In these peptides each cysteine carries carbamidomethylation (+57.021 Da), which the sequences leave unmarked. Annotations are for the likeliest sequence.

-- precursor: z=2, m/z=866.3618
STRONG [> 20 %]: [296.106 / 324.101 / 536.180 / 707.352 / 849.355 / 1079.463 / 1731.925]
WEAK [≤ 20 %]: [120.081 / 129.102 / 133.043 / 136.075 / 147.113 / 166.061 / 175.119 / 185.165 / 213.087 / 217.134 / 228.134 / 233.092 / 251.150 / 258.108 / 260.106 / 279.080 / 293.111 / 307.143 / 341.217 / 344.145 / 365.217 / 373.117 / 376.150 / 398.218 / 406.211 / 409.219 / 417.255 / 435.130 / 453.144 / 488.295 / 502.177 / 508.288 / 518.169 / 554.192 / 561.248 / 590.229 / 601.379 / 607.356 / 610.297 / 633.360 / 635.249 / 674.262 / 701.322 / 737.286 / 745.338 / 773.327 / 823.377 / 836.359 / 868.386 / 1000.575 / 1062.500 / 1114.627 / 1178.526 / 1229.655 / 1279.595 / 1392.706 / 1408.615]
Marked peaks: [(1079.463, "y9"), (296.106, "a2"), (536.180, "b4-H2O"), (707.352, "y6"), (324.101, "b2"), (453.144, "b3"), (554.192, "b4"), (307.143, "y2"), (129.102, "y1-H2O"), (136.075, "imm. Y"), (133.043, "a1"), (674.262, "PDCPGF internal"), (373.117, "PDC internal"), (260.106, "VC internal"), (561.248, "PGFVC internal"), (406.211, "y3"), (1178.526, "y10"), (213.087, "PD internal"), (120.081, "imm. F"), (635.249, "b5-H2O"), (147.113, "y1"), (435.130, "b3-H2O"), (1279.595, "y11"), (610.297, "y5"), (293.111, "YE internal"), (1408.615, "y12")]
Suggested sequence: CYETVPDCPGFVCK (99%)
Chemical formula: C74H110N18O24S3; Precursor mass error: -0.7 ppm; Matched intensity: 57%; Backbone bonds with an ion: 9 of 13; Precursor neutral mass: 1730.709 Da; Residues whose order the peaks leave open: C1-Y2, P6-C8, G10-F11

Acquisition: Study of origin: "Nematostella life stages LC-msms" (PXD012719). Origin (species): Nematostella vectensis. Proteolysis: trypsin. Spectra were acquired on Q Exactive. Processing: isotope clusters collapsed and converted to charge 1; other peaks left as measured.